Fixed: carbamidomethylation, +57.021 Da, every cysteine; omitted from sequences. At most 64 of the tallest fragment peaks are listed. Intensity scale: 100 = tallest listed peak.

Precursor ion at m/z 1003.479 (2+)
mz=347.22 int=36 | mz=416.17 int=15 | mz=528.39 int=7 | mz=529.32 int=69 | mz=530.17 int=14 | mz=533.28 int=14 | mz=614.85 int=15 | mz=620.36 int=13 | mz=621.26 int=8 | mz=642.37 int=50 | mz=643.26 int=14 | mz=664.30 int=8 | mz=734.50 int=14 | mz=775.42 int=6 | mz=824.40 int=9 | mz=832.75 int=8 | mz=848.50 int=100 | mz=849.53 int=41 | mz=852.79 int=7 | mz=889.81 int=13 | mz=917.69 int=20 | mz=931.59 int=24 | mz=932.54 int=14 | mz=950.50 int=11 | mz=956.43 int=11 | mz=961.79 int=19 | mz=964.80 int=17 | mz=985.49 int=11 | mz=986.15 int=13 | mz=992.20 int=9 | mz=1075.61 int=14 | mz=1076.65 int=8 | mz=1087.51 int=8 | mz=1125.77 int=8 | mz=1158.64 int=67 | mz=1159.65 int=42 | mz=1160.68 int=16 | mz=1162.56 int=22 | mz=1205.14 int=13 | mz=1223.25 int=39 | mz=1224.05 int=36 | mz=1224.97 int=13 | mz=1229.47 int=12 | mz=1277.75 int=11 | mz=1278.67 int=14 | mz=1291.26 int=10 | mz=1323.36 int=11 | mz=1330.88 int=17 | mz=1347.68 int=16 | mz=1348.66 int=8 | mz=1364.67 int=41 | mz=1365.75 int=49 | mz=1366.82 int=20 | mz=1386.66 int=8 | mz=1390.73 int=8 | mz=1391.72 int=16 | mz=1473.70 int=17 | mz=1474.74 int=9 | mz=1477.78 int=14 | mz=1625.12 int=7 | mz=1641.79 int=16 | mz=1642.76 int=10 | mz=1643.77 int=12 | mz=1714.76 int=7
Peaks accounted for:
  347.22 y3
  533.28 y5
  620.36 y6
  734.50 y7
  848.50 y8
  1075.61 y10
  1162.56 y11
  1277.75 y12
  1364.67 y13
  1477.78 y14
  852.79 y16 2+
  416.17 b3
  529.32 b4
  642.37 b5
  931.59 b8
  1158.64 b10
  1386.66 b12
  1473.70 b13
  1347.68 y13-NH3
  1641.79 b15-H2O
  530.17 b4 isotope
  643.26 b5 isotope
  849.53 y8 isotope
  932.54 b8 isotope
  1076.65 y10 isotope
  1159.65 b10 isotope
  1348.66 y13-NH3 isotope
  1474.74 b13 isotope
Possible peptides:
  [Formyl]-CLNLISDSNINNSSVAEK [high]
Modified residues: formylation on the N-terminus; Elemental formula: C81H136N24O33S; Calculated monoisotopic mass: 2004.9422 Da; Matched intensity: 58%; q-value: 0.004; Source protein: SWI/SNF complex subunit SWI3 (SWI3, P32591); Species: Saccharomyces cerevisiae; Neutral mass: 2004.943 Da; Order not shown by the fragments: C1-L2, N9-I10, S14-V15, A16-K18

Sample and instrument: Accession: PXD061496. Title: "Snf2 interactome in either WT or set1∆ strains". The sample under study is from Saccharomyces cerevisiae. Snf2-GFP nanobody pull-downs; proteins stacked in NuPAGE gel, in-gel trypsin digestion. Experimental condition: material: Snf2-GFP affinity purification; extract: GFP nanobody pull-down, in-gel trypsin digest. Proteins were cut into peptides with trypsin. Spectra were acquired on Orbitrap Fusion. The fragment scans are low resolution (about ±0.5 m/z).